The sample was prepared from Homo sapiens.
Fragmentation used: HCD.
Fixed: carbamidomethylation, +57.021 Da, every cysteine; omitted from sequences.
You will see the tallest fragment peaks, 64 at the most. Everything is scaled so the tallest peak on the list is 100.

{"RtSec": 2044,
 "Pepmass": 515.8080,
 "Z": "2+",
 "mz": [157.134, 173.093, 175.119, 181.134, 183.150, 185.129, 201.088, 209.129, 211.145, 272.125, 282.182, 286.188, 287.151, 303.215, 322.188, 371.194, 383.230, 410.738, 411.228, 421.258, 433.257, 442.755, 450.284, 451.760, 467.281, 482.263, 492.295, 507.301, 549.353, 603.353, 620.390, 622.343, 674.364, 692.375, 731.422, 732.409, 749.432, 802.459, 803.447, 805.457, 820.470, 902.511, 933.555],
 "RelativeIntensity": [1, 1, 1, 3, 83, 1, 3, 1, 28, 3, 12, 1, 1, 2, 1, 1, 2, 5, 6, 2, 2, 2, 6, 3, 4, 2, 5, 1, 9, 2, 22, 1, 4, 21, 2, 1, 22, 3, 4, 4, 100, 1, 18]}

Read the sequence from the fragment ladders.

The uncharged mass of the precursor at m/z 515.8080 (2+) is 1029.601 Da.

y ladder (C-terminus first), start = water + proton (19.018):
y2 303.215: +284.197 = maybe K + R; order not shown
y3 450.284: +147.069 = F
y4 549.353: +99.069 = V
y5 620.390: +71.037 = A
y6 749.432: +129.042 = E
y7 820.470: +71.038 = A
y8 933.555: +113.085 = L/I
Intact peptide (MH+) less the final y ion: 97.05 = P

Starting from a proton (1.007), the b series reads from the N-terminus:
b2 211.145: +210.138 = maybe L/I + P; order not shown
b3 282.182: +71.037 = A
b4 411.228: +129.046 = E
b5 482.263: +71.035 = A

These singly charged ions give only part of the sequence: PLAEAVF[gap 284.197]. Each L may be isoleucine.

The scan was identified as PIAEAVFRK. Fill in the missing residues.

RK weighs 284.196, for the gap of 284.197.
Its calculated mass is 1029.597 Da, and the precursor gives 1029.601.

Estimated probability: 99%
Explained peaks:
mz,ion
157.13,int(IA-CO)
173.09,int(AE-CO)
183.15,a2
185.13,int(IA)
201.09,int(AE)
211.15,b2
272.13,int(AEA)
282.18,b3
286.19,y2-NH3
303.22,y2
371.19,int(AEAV)
383.23,a4
410.74,y7(2+)
411.23,b4
433.26,y3-NH3
442.76,b8(2+)
450.28,y3
467.28,y8(2+)
482.26,b5
549.35,y4
620.39,y5
731.42,y6-H2O
732.41,y6-NH3
749.43,y6
802.46,y7-H2O
803.45,y7-NH3
820.47,y7
933.56,y8